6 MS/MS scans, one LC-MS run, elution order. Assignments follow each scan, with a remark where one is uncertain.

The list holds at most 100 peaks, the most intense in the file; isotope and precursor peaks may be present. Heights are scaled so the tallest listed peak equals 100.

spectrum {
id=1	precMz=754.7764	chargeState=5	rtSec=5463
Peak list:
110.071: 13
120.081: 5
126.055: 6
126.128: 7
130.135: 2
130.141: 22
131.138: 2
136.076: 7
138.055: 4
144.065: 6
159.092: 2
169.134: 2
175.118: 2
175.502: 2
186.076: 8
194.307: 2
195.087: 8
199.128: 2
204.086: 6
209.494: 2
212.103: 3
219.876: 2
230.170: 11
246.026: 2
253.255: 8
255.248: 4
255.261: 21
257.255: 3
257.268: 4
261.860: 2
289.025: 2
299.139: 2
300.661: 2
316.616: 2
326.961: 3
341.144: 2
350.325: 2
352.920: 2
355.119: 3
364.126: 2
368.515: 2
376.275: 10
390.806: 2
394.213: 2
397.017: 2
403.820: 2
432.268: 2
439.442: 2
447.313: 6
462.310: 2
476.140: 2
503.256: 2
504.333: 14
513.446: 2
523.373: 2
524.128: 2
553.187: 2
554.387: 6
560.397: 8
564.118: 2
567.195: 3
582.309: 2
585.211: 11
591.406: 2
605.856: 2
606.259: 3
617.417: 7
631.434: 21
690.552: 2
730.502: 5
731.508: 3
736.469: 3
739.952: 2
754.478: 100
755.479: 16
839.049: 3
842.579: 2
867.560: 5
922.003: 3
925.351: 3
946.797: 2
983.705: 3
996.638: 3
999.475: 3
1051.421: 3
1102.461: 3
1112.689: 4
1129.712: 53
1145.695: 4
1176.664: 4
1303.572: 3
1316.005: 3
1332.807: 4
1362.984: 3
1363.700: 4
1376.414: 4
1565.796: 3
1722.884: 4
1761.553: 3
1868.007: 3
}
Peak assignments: 110.071: imm(H), 120.081: imm(F), 126.128: tag reporter, 130.135: tag reporter, 130.141: tag reporter, 131.138: tag reporter, 136.076: imm(Y), 195.087: b2, 212.103: internal PGG, 230.170: cleaved tag, 341.144: internal PNE, 355.119: b3, 376.275: y1, 447.313: y2, 554.387: internal PVK(tmt), 560.397: y3, 567.195: b5-18, 585.211: b5, 606.259: internal PNEQH, 631.434: y4, 730.502: y5, 731.508: y5 iso1, 867.560: y6, 925.351: b9-18
Ranking:
* GHC(cam)ETPSSSEPVK(tmt)PGGGC(cam)YFAPNEQHVALAK(tmt) (confidence 0.90)
Formula: C158[13C]8H255N43[15N]2O51S2
Calculated mass: 3768.8394 Da
Mass error: +1.6 ppm
Explained intensity: 29%
Organism: Mytilus galloprovincialis
Neutral mass: 3768.846 Da

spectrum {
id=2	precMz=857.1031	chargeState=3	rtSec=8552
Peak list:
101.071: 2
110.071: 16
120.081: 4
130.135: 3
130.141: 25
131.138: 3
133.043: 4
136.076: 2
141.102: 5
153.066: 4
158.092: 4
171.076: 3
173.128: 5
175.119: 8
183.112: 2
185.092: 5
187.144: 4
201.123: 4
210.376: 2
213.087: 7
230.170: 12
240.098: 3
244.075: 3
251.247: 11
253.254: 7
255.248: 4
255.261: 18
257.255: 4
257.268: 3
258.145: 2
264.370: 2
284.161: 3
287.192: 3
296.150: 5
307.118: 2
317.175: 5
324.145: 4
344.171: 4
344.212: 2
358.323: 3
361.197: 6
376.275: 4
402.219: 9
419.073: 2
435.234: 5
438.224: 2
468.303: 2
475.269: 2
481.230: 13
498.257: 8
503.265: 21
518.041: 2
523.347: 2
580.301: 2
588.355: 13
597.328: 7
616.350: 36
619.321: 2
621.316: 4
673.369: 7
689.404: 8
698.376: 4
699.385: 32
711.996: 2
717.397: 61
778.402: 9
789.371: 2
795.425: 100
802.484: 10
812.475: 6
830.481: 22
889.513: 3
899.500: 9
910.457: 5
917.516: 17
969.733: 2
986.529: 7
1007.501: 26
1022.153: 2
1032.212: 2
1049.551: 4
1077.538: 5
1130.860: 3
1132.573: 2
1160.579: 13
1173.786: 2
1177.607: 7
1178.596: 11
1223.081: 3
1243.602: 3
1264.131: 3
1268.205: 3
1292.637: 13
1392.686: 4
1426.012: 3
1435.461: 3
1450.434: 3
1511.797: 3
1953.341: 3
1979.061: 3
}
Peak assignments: 110.071: imm(H), 130.135: tag reporter, 130.141: tag reporter, 131.138: tag reporter, 133.043: imm(C(cam)), 158.092: y1-17, 173.128: internal LS-28, 175.119: y1, 183.112: internal LS-18, 185.092: internal PD-28, 201.123: internal LS, 213.087: internal PD, 230.170: cleaved tag, 287.192: b1, 296.150: internal HW-28, 324.145: internal HW, 344.171: y2-17, 361.197: y2, 402.219: b2, 435.234: internal PTVH, 475.269: a3, 481.230: y3-17, 498.257: y3, 503.265: b3, 580.301: y4-17, 588.355: a4, 597.328: y4, 616.350: b4, 621.316: internal PTVHW, 689.404: a5, 698.376: y5, 699.385: b5-18, 717.397: b5, 778.402: y6-17, 795.425: y6, 802.484: a6, 812.475: b6-18, 830.481: b6, 889.513: a7, 899.500: b7-18, 910.457: y7, 917.516: b7, 1007.501: y8, 1049.551: a8, 1077.538: b8, 1160.579: b9-18, 1177.607: y10, 1178.596: b9, 1292.637: y11, 1392.686: b11
Ranking:
* (tmt)-GDTLTLSC(cam)TVN(deam)GIPDPTVHWR (confidence 0.90)
Formula: C109[13C]4H178N29[15N]O36S
Calculated mass: 2568.2845 Da
Mass error: +1.1 ppm
Explained intensity: 77%
Organism: Mytilus galloprovincialis
Neutral mass: 2568.287 Da

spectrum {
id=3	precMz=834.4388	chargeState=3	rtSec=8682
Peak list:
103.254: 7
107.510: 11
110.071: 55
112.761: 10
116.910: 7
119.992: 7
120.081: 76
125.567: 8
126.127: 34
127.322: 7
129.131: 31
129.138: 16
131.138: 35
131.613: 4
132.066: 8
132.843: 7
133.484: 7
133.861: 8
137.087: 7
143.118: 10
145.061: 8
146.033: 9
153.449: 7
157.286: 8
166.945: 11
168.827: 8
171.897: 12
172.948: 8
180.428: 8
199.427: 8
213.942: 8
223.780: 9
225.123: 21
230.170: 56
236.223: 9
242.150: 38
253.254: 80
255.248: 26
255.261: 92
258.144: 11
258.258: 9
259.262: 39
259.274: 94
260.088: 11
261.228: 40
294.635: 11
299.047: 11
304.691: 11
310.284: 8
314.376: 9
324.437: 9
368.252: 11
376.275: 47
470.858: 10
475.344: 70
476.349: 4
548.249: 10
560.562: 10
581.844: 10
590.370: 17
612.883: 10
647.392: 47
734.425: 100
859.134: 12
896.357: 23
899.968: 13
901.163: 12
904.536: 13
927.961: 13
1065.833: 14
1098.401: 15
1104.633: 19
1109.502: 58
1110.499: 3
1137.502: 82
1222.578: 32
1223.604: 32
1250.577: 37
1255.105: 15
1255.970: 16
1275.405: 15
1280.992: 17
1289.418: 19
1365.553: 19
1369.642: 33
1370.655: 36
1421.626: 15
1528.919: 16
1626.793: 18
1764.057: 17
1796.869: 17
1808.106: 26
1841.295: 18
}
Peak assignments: 120.081: imm(F), 126.127: tag reporter, 129.131: tag reporter, 129.138: tag reporter, 131.138: tag reporter, 225.123: b2-17, 230.170: cleaved tag, 242.150: b2, 258.144: internal LSG, 260.088: internal SGD, 376.275: y1, 475.344: y2, 476.349: y2 iso1, 548.249: internal FRDE, 590.370: y3, 647.392: y4, 734.425: y5, 904.536: y7, 927.961: b16^2, 1104.633: y9, 1109.502: a9, 1110.499: a9 iso1, 1137.502: b9, 1250.577: b10
Ranking:
* LQTC(cam)SFRDELFLSGLSGDVK(tmt) (confidence 0.99)
Formula: C107[13C]4H178N27[15N]O35S
Calculated mass: 2500.2835 Da
Mass error: +4.4 ppm
Explained intensity: 41%
Organism: Mytilus galloprovincialis
Neutral mass: 2500.295 Da

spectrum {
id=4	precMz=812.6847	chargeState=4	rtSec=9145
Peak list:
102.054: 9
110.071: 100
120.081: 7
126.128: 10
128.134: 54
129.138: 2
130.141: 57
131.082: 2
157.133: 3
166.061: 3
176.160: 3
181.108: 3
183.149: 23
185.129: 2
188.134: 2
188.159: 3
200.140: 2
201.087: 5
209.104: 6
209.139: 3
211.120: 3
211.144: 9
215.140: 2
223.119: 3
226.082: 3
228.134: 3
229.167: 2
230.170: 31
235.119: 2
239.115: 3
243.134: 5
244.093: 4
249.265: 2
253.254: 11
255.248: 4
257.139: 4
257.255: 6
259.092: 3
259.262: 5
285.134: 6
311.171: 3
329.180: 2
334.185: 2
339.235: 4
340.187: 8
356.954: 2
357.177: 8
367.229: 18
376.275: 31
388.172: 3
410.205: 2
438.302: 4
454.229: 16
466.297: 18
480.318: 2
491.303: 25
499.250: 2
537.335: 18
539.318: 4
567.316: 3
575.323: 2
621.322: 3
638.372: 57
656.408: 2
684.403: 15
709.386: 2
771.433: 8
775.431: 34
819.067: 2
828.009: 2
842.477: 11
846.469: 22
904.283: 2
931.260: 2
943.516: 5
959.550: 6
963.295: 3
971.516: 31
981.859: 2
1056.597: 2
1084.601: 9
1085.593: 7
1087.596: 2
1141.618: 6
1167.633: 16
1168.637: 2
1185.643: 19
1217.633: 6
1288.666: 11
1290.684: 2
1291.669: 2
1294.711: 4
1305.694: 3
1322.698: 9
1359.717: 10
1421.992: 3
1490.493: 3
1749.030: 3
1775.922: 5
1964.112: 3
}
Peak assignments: 102.054: imm(E), 110.071: imm(H), 120.081: imm(F), 126.128: tag reporter, 128.134: tag reporter, 129.138: tag reporter, 130.141: tag reporter, 157.133: internal IA-28, 181.108: internal AH-28, 183.149: internal PI-28, 185.129: internal IA, 200.140: internal NI-28, 201.087: internal AE, 209.104: internal AH, 211.120: internal TH-28, 211.144: internal PI, 215.140: internal LT, 226.082: internal EN-18, 228.134: internal NI, 230.170: cleaved tag, 235.119: internal HP, 239.115: internal TH, 243.134: internal EL, 244.093: internal EN, 257.139: internal HF-28, 259.092: internal EE, 285.134: internal HF, 311.171: y3-17^2, 339.235: a1, 340.187: internal PIE, 357.177: internal IEN, 367.229: b1, 376.275: y1, 438.302: a2, 454.229: internal PIEN, 466.297: b2, 491.303: y2, 537.335: b3, 567.316: internal PIENI, 638.372: y3, 656.408: a4, 684.403: b4, 771.433: b5, 775.431: y4, 842.477: b6, 846.469: y5, 943.516: a7, 959.550: y6, 971.516: b7, 1056.597: a8, 1084.601: b8, 1167.633: b9-18, 1168.637: b9-18 iso1, 1185.643: b9, 1217.633: y8, 1288.666: y9, 1294.711: a10, 1305.694: b22^2, 1322.698: b10, 1359.717: y10, 1775.922: b14
Ranking:
* (tmt)-HVAFSAELTHPIENIAAEEIAHFDK(tmt) (confidence 0.99)
Formula: C142[13C]8H229N35[15N]2O43
Calculated mass: 3246.7079 Da
Mass error: +0.5 ppm
Explained intensity: 87%
Neutral mass: 3246.710 Da

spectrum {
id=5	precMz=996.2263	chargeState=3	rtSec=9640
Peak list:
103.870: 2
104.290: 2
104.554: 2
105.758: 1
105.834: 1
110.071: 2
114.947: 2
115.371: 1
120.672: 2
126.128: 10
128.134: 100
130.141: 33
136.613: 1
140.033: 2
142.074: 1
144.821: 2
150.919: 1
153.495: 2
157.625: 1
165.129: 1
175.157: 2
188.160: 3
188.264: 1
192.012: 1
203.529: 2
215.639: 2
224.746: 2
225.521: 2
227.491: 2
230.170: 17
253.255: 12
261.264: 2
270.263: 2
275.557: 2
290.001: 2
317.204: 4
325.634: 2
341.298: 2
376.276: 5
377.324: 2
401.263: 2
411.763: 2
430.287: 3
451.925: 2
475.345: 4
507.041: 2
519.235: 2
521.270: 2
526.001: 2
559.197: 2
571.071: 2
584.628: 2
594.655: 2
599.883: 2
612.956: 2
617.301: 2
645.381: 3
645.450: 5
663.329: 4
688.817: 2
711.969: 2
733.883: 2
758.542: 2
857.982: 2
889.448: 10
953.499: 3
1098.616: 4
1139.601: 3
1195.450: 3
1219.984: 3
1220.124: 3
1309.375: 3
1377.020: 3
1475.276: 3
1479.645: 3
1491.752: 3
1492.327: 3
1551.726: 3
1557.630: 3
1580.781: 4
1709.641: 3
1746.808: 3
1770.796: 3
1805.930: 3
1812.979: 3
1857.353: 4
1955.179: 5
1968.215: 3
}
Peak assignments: 126.128: tag reporter, 128.134: tag reporter, 130.141: tag reporter, 230.170: cleaved tag, 317.204: b1, 376.276: y1, 430.287: b2, 475.345: y2, 645.381: b4, 645.450: y4, 758.542: y5, 889.448: b6, 1098.616: y15-17^2
Ranking:
* (tmt)-SITNQ(deam)DFK(tmt)EVDEVTYLGIVK(tmt) (confidence 0.65)
* (tmt)-SITN(deam)QDFK(tmt)EVDEVTYLGIVK(tmt) (confidence 0.10)
Neutral mass: 2985.657 Da

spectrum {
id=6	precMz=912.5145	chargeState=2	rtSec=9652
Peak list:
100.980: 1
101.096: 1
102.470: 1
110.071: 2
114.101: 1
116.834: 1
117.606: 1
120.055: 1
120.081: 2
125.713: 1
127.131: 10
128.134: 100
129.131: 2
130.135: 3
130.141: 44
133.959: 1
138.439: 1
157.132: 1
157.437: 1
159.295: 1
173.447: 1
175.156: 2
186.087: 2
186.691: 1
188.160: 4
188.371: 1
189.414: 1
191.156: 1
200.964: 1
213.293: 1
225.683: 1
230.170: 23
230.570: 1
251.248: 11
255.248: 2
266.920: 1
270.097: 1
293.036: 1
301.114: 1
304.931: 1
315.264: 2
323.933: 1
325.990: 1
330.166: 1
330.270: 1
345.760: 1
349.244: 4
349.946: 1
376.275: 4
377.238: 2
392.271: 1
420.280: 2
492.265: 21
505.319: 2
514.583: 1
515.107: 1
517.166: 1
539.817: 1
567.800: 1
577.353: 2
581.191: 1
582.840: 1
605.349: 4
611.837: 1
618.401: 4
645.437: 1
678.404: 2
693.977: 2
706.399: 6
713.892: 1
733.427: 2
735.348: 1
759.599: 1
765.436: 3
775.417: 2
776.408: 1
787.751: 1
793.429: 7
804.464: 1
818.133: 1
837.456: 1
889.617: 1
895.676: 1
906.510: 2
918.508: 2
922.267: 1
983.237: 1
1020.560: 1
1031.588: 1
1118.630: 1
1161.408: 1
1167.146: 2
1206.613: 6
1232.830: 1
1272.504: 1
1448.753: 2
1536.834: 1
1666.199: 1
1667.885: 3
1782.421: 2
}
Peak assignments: 120.081: imm(F), 127.131: tag reporter, 128.134: tag reporter, 129.131: tag reporter, 130.135: tag reporter, 130.141: tag reporter, 230.170: cleaved tag, 301.114: internal NAD, 330.166: internal DLT, 349.244: a1, 376.275: y1, 377.238: b1, 492.265: b2, 505.319: y2, 577.353: a3, 605.349: b3, 618.401: y3, 678.404: a4, 706.399: b4, 733.427: y4, 765.436: a5, 775.417: b5-18, 793.429: b5, 804.464: y5, 906.510: b6, 918.508: y6, 1020.560: b7, 1031.588: y7, 1118.630: y8, 1206.613: b9, 1448.753: b11
Ranking:
* (tmt)-FDLTSLNADLEK(tmt) (confidence 0.99)
Formula: C76[13C]8H136N16[15N]2O26
Calculated mass: 1823.0082 Da
Mass error: +3.4 ppm
Explained intensity: 75%
Neutral mass: 1823.014 Da

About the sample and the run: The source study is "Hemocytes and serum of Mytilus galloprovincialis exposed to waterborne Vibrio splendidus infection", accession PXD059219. This one is from Mytilus galloprovincialis. Peptides were produced with trypsin as the protease. Instrument used: LTQ Orbitrap Elite.